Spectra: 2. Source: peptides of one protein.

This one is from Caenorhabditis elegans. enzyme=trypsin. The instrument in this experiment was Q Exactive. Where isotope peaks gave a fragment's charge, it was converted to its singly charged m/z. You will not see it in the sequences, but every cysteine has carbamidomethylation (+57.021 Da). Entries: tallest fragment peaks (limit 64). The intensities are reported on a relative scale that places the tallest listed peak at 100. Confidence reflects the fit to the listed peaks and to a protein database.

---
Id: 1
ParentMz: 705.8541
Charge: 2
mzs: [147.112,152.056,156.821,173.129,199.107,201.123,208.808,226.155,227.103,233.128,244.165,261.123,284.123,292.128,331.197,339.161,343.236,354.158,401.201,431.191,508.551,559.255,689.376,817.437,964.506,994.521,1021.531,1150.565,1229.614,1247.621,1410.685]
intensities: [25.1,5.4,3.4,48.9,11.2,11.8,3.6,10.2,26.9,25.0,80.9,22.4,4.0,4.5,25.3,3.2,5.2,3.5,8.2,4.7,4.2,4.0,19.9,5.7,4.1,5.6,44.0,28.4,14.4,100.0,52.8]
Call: YPEGFQGTSLSPK (prob. 90%)
Fragment annotation:
147.112 → y1
173.129 → int(SL-CO)
199.107 → int(PE-CO)
201.123 → int(SL)
226.155 → y2-H2O
227.103 → int(PE)
233.128 → a2
244.165 → y2
261.123 → b2
284.123 → int(PEG)
331.197 → y3
431.191 → int(PEGF)
689.376 → y7
817.437 → y8
964.506 → y9
1021.531 → y10
1150.565 → y11
1229.614 → y12-H2O
1247.621 → y12
1410.685 → prec

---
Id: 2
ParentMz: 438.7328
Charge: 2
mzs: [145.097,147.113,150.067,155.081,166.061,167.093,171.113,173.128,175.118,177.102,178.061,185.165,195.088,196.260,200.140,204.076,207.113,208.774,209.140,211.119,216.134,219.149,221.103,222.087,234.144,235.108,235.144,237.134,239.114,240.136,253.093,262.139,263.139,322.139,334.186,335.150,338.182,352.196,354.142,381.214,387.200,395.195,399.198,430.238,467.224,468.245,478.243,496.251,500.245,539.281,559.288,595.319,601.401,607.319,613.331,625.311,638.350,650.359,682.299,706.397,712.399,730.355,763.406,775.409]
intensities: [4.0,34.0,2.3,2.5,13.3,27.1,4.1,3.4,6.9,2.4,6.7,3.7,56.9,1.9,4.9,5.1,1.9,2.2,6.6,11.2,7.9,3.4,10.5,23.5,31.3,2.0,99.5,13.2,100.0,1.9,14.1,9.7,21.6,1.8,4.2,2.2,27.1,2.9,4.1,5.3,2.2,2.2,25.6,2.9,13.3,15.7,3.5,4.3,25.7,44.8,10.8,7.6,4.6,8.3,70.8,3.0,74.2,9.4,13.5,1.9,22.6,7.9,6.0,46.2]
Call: THVASFSK (prob. 99%)
Fragment annotation:
147.113 → y1
171.113 → int(VA)
207.113 → int(SF-CO)
209.140 → int(HV-CO)
211.119 → a2
216.134 → y2-H2O
221.103 → b2-H2O
234.144 → y2
235.108 → int(SF)
237.134 → int(HV)
239.114 → b2
322.139 → int(SFS)
338.182 → b3
381.214 → y3
468.245 → y4
478.243 → b5-H2O
496.251 → b5
539.281 → y5
625.311 → b6-H2O
638.350 → y6
730.355 → b7
775.409 → y7

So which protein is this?
Propionyl-CoA carboxylase alpha chain, mitochondrial (pcca-1, Q19842).

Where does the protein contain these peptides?
YPEGFQGTSLSPK (494-506), THVASFSK (538-545).

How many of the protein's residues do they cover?
The protein has 724 residues and they cover 21 of them (3%).